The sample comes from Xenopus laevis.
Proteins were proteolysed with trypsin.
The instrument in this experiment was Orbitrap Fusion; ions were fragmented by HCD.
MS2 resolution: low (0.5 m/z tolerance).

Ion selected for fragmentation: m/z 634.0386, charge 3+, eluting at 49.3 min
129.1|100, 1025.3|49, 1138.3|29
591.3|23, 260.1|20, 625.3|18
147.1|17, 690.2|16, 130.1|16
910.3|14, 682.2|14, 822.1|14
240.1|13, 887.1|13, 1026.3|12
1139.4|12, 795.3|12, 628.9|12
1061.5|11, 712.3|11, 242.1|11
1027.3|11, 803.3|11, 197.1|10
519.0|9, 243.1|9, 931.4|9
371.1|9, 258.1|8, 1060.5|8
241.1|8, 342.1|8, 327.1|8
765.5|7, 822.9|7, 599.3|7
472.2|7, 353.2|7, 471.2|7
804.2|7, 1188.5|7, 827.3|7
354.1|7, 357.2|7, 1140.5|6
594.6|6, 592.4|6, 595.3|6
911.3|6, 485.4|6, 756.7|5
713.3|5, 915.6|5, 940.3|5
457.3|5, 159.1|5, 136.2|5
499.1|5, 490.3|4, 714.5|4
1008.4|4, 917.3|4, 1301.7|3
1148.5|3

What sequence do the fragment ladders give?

From precursor m/z 634.0386 and charge 3+, the neutral mass comes to 1899.094 Da.

y ladder (C-terminus first), start = water + proton (19.018):
y1 147.1: +128.1 = K/Q
y2 260.1: +113.0 = L/I
y4 490.3: +230.2 = a gap consistent with D + D, or E + T, or M + V
y5 591.3: +101.0 = T
y6 690.2: +98.9 = V
y7 803.3: +113.1 = L/I
y8 931.4: +128.1 = K/Q
y9 1060.5: +129.1 = E
y10 1188.5: +128.0 = K/Q
y11 1301.7: +113.2 = L/I
Intact peptide (MH+) less the final y ion: 598.4 = residues left unassigned

The b ions, taken from the N-terminus, build up from a proton (1.007):
b2 258.1: +257.1 = a gap consistent with A + W, or E + K/Q, or R + T
b3 371.1: +113.0 = L/I
b5 599.3: +228.2 = a gap consistent with D + L/I, or E + V, or M + P, or N + N
b6 712.3: +113.0 = L/I

Sequence with mass gaps: (257.1 Da)L(228.2 Da)L(K/Q)E(K/Q)LVT(230.2 Da)L(K/Q). L is written for L/I.

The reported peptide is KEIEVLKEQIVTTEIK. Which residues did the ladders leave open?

Gap 257.1 -> KE (257.138)
Gap 228.2 -> EV (228.111)
Gap 230.2 -> TE (230.090)
Whole peptide: calculated 1899.093 Da, measured 1899.094.

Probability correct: 0.99
Fragment ions: 129.1: y1-H2O+, 591.3: y5+, 260.1: y2+, 147.1: y1+, 690.2: y6+, 822.1: y14++, 240.1: b2-H2O+, 712.3: b6+, 242.1: y2-H2O+, 803.3: y7+, 931.4: y8+, 371.1: b3+, 258.1: b2+, 1060.5: y9+, 765.5: y13++, 599.3: b5+, 353.2: b3-H2O+, 804.2: y7+ M+1, 1188.5: y10+, 594.6: y10++, 592.4: y5+ M+1, 485.4: b8++, 713.3: b6+ M+1, 457.3: y8-H2O++, 490.3: y4+, 1301.7: y11+